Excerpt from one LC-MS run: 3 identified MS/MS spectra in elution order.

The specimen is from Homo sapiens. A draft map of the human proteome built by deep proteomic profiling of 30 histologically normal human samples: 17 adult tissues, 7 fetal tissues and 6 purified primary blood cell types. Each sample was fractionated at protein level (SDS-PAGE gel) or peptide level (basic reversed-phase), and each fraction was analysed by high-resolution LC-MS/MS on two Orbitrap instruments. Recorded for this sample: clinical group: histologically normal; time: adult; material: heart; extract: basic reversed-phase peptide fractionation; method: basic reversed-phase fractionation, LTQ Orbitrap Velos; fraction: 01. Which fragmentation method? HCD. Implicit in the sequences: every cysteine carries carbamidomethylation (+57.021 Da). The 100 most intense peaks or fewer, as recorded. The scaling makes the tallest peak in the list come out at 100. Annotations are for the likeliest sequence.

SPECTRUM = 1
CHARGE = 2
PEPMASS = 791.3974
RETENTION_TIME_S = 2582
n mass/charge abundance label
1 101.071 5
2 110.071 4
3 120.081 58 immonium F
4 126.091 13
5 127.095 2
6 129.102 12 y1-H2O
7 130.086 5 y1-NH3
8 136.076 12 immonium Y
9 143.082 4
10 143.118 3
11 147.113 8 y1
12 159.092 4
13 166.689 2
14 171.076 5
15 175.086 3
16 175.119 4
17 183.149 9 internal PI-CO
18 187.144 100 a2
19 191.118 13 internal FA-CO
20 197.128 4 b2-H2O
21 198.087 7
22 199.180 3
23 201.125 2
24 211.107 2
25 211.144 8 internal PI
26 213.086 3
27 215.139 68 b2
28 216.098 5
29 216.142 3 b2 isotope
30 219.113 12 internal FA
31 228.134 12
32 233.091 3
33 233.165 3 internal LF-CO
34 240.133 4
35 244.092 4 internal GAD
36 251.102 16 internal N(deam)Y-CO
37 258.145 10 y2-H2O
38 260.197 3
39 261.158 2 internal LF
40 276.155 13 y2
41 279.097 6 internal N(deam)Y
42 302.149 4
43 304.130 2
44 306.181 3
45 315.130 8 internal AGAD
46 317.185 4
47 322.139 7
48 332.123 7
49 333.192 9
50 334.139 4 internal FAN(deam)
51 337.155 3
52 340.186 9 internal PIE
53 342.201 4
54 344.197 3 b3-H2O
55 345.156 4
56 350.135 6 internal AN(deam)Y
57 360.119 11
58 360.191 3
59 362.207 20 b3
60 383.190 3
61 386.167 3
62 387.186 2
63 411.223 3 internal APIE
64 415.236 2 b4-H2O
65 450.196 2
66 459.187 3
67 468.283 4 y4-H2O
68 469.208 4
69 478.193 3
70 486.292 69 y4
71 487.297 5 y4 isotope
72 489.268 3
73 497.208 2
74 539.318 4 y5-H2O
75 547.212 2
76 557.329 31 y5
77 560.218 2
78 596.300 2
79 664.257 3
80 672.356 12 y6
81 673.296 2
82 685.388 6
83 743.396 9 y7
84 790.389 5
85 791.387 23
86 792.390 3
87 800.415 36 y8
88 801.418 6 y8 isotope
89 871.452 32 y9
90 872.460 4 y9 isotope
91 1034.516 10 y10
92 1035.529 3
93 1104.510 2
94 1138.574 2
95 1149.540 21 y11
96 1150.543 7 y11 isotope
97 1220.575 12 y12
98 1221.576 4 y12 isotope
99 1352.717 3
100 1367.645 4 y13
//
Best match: TLFAN(deam)YAGADAPIEK
P(correct): 0.99
Organism: Homo sapiens; Observed mass: 1580.780 Da

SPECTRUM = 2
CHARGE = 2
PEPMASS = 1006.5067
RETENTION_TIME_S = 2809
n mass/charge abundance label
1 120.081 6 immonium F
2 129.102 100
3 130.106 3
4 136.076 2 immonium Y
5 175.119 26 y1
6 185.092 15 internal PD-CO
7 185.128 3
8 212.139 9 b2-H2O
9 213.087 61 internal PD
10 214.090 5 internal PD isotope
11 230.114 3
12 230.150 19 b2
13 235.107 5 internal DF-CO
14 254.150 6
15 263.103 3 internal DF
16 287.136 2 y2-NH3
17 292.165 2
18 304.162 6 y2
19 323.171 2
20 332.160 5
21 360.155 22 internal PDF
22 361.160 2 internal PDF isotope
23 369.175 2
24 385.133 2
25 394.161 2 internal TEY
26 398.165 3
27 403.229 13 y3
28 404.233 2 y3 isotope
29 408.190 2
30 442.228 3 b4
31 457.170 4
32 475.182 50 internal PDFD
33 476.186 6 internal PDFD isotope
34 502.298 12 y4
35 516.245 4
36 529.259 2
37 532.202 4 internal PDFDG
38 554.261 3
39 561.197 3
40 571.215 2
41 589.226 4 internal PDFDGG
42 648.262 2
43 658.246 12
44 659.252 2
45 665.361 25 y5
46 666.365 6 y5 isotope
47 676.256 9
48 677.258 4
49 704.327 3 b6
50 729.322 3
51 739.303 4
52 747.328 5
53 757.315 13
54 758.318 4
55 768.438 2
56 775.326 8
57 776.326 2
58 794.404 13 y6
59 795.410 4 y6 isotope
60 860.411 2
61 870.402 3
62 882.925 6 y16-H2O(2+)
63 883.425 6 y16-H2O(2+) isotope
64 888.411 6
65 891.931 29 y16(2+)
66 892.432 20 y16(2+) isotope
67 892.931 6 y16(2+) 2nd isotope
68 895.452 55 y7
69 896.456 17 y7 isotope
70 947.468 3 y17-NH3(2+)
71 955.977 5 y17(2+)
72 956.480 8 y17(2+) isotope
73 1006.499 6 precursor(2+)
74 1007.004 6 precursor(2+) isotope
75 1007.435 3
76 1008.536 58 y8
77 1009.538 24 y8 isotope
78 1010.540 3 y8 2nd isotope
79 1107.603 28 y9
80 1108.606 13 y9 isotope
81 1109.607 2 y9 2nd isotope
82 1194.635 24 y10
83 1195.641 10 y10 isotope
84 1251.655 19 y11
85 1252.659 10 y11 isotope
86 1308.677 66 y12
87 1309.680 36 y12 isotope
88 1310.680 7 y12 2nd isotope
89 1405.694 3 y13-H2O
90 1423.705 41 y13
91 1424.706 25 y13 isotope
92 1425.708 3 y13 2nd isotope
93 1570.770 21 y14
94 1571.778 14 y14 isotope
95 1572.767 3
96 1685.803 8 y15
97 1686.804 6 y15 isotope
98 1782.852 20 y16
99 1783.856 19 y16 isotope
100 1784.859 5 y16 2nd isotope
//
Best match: TKPDFDGGSVITEYVVER
P(correct): 0.99
Organism: Homo sapiens; Observed mass: 2010.999 Da

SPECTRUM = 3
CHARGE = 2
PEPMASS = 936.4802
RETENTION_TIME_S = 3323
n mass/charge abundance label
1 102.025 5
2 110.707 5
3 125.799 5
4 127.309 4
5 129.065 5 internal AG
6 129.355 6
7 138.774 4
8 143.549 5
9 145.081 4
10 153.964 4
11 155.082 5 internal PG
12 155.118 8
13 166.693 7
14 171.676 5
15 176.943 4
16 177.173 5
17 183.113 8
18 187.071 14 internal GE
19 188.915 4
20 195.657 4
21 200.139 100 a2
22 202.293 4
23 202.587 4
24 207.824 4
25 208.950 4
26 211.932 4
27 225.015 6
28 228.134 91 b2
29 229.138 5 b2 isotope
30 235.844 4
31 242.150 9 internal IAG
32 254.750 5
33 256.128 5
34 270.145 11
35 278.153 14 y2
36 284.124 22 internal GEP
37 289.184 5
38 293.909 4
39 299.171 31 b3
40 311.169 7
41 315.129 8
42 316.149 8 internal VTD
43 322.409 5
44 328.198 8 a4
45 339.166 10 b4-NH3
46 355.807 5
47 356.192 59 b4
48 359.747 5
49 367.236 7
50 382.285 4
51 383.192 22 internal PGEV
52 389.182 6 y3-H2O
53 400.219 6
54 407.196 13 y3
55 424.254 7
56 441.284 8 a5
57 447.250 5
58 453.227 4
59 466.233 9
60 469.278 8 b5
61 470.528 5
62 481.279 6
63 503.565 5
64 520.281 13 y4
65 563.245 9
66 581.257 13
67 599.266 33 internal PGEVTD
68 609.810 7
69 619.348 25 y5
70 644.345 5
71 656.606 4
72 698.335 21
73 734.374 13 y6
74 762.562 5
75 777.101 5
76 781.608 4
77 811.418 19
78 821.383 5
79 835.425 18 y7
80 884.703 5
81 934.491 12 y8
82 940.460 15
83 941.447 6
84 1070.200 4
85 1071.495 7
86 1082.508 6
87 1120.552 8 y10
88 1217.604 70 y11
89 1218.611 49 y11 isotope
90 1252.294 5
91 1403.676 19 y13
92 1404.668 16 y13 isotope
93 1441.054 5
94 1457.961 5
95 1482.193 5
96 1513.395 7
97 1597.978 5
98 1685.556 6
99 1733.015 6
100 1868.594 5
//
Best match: NIAGIGEPGEVTDVIEMK
P(correct): 0.99
Organism: Homo sapiens; Observed mass: 1870.946 Da